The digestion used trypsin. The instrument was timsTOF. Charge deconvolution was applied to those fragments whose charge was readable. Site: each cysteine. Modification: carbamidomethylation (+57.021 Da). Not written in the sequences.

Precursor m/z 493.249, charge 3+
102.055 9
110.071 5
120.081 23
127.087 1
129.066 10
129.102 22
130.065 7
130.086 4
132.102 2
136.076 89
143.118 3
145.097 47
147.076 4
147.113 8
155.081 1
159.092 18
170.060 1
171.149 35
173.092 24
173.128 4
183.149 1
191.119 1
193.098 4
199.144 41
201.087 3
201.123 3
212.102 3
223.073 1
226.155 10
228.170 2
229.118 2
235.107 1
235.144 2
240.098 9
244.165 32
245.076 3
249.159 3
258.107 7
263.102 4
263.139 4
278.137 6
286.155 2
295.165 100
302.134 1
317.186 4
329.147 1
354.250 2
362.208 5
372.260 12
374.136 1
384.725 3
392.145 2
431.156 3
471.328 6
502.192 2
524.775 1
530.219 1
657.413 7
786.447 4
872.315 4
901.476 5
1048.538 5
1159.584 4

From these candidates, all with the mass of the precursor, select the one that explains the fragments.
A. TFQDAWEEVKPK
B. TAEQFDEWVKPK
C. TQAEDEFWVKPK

Best fit: B
How many b and y ions does each candidate match? 4 for A, 11 for B and 7 for C.

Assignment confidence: confident
Fragment assignments: 102.055 immonium E; 120.081 immonium F; 129.102 y1-H2O; 130.086 y1-NH3; 145.097 a2; 147.113 y1; 155.081 b2-H2O; 159.092 immonium W; 173.092 b2; 226.155 y2-H2O; 244.165 y2; 302.134 b3; 329.147 internal-AEQ; 354.250 y3-H2O; 372.260 y3; 374.136 internal-FDE-H2O; 384.725 y6-H2O^2+; 392.145 internal-FDE; 431.156 internal-DEW; 471.328 y4; 524.775 y8^2+; 657.413 y5; 786.447 y6; 901.476 y7; 1048.538 y8; 1159.584 y9-NH3